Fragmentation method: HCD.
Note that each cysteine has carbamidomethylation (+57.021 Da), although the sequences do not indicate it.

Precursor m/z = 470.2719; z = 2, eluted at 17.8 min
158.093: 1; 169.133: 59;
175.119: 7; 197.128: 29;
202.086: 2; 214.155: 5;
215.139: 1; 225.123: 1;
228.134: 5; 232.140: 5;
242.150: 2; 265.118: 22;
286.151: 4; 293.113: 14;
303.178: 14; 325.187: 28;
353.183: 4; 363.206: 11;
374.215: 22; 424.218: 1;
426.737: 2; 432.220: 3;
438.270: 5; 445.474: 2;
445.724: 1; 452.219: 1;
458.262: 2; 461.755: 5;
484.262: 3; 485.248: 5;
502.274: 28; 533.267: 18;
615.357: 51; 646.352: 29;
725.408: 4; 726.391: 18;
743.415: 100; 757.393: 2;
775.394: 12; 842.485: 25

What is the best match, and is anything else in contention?
- PVQLQAAGR: 99%

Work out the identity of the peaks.
158.093 is y1-NH3, 169.133 is a2, 175.119 is y1, 197.128 is b2, 214.155 is internal QL-CO, 228.134 is internal VQ, 232.140 is y2, 242.150 is internal QL, 286.151 is y3-NH3, 303.178 is y3, 325.187 is b3, 374.215 is y4, 438.270 is b4, 461.755 is prec-NH3(2+), 485.248 is y5-NH3, 502.274 is y5, 615.357 is y6, 726.391 is y7-NH3, 743.415 is y7, 842.485 is y8